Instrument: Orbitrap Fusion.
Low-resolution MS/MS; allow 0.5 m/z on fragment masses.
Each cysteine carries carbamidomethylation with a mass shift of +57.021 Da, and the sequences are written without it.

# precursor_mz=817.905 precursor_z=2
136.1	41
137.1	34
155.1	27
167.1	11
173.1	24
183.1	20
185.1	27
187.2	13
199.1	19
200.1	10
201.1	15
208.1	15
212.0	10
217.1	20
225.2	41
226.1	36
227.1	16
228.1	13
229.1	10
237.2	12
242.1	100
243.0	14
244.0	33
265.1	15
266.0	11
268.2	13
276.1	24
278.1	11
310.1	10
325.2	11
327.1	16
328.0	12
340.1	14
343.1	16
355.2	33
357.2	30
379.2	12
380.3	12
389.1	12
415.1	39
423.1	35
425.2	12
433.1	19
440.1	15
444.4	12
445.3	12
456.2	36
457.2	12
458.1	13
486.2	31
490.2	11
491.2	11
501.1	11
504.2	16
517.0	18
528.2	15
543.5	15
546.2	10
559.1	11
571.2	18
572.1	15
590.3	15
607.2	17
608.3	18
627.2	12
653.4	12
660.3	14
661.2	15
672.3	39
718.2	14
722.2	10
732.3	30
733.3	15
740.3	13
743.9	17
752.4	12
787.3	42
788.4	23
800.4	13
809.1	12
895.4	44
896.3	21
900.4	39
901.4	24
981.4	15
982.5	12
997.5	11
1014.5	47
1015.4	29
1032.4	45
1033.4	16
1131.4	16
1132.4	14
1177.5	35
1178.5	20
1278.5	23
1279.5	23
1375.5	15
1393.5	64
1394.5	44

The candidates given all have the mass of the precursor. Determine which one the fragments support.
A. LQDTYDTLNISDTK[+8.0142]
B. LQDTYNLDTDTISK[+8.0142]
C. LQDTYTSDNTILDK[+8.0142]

Result: B, LQDTYNLDTDTISK[+8.0142]. Matched b and y ions per candidate: 9 for A, 14 for B and 11 for C.

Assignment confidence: 99%
Peak annotations: y1 155.1; y3 355.2; y4 456.2; y5 571.2; y6 672.3; y7 787.3; y8 900.4; y9 1014.5; y10 1177.5; y11 1278.5; b3 357.2; b4 458.1; b3-NH3 340.1; b4-H2O 440.1; b6-NH3 718.2; b2-NH3 or y2-NH3 225.2; y2 or b2 242.1; b12-H2O or y12-H2O 1375.5; y12 or b12 1393.5; parent-H2O²⁺ 809.1; imm(Y) 136.1; y4 M+1 457.2; y7 M+1 788.4; y8 M+1 901.4; y9 M+1 1015.4; y10 M+1 1178.5; y11 M+1 1279.5